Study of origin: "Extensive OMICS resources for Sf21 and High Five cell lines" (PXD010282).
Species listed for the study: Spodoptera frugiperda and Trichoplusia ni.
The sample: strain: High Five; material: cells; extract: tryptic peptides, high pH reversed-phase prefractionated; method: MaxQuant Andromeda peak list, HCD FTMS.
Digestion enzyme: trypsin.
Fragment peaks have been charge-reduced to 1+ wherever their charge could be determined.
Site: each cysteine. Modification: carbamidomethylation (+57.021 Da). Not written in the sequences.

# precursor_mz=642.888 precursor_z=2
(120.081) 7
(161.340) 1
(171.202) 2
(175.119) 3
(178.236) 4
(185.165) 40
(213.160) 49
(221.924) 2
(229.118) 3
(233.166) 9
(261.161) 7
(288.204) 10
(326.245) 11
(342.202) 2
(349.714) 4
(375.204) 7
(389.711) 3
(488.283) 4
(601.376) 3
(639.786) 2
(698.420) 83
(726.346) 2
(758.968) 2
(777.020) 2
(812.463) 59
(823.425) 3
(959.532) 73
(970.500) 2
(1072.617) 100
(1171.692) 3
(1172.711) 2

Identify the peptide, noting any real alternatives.
IVLFNPLAEIR
Match confidence: 0.99
Next best: nothing close

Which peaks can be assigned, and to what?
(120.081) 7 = imm F
(161.340) 1 = unknown
(171.202) 2 = unknown
(175.119) 3 = y1
(178.236) 4 = unknown
(185.165) 40 = a2
(213.160) 49 = b2
(221.924) 2 = unknown
(229.118) 3 = unknown
(233.166) 9 = int. LF-CO
(261.161) 7 = int. LF
(288.204) 10 = y2
(326.245) 11 = b3
(342.202) 2 = unknown
(349.714) 4 = y6++
(375.204) 7 = int. LFN
(389.711) 3 = unknown
(488.283) 4 = y4
(601.376) 3 = unknown
(639.786) 2 = unknown
(698.420) 83 = y6
(726.346) 2 = unknown
(758.968) 2 = unknown
(777.020) 2 = unknown
(812.463) 59 = y7
(823.425) 3 = unknown
(959.532) 73 = y8
(970.500) 2 = unknown
(1072.617) 100 = y9
(1171.692) 3 = y10
(1172.711) 2 = unknown

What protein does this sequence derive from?
Alpha-mannosidase (LOC113496200, A0A7E5VSM8, Trichoplusia ni), residues 605 to 615.

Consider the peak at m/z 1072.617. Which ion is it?
The peak at m/z 1072.617 is the ion y9, which here means the last 9 residues (LFNPLAEIR), charge 1+.

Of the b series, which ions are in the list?
b2 and b3.